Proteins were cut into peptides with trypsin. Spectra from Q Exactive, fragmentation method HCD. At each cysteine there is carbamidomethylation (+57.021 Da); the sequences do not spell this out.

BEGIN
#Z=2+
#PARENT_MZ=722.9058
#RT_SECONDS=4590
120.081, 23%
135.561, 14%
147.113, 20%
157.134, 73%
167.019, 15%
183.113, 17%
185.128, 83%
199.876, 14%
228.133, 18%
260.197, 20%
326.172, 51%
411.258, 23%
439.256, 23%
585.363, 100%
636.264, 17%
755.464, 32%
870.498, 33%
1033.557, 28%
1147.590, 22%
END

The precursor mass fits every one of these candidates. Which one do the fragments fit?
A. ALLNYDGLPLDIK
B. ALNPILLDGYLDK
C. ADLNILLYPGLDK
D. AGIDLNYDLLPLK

Answer: A

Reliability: almost certain
What each peak is: y1 = 147.113, y2 = 260.197, y5 = 585.363, y7 = 755.464, y8 = 870.498, y9 = 1033.557, y10 = 1147.590, b2 = 185.128, a2 = 157.134, int. LN = 228.133, int. PLD = 326.172, int. LPLD = 439.256